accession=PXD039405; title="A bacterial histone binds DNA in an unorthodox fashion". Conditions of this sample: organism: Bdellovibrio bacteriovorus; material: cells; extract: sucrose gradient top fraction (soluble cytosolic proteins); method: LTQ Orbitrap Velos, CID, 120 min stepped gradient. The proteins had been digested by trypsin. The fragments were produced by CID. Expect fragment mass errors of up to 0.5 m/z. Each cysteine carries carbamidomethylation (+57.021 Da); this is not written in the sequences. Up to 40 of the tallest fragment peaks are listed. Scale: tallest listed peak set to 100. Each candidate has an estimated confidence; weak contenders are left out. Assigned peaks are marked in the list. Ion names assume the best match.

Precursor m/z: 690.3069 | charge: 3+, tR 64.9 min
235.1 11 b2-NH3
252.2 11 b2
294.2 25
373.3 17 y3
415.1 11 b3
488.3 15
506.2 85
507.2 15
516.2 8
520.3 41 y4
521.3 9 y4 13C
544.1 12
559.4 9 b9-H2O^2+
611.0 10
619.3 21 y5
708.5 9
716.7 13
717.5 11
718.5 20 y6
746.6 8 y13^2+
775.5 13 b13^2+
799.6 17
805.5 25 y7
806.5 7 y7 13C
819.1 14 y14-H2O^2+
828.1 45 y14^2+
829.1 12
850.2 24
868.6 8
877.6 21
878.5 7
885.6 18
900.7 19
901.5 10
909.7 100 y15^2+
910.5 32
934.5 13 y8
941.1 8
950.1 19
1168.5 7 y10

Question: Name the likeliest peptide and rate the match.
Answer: NHYYEGHSM[Oxidation]ESVVFPTR [0.90]

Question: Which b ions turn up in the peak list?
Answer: b2, b3 and b13.

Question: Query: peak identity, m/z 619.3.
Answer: The peak at m/z 619.3 is assigned to y5, which represents the last 5 residues (VFPTR), charge 1+.